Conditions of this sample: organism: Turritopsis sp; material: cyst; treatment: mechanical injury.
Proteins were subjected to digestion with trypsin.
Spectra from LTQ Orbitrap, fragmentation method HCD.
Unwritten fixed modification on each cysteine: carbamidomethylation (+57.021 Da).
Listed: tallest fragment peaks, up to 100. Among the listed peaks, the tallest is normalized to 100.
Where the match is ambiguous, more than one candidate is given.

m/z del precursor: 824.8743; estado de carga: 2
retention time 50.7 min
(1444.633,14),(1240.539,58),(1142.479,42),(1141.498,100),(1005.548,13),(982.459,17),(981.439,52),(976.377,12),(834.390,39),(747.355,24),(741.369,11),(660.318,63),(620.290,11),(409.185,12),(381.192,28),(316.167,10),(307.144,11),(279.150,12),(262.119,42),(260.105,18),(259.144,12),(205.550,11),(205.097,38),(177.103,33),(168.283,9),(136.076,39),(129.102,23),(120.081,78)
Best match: GFGFVCFSSPDEATK
Certainty: 99%
Modifications: only the fixed ones
Calculated mass: 1647.7239 Da
Intensity explained: 75%
Backbone bonds with an ion: 8 of 14
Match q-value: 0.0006
Neutral mass: 1647.734 Da
Residues whose order the peaks leave open: G1-F2, P10-K15
What each peak is: y10 1141.498, Imm-F 120.081, y6 660.318, y11 1240.539, y9 981.439, b3 262.119, y8 834.390, b2 205.097, a2 177.103, a4 381.192, y7 747.355, y1-H2O 129.102, int(VC) 260.105, y13 1444.633, b4 409.185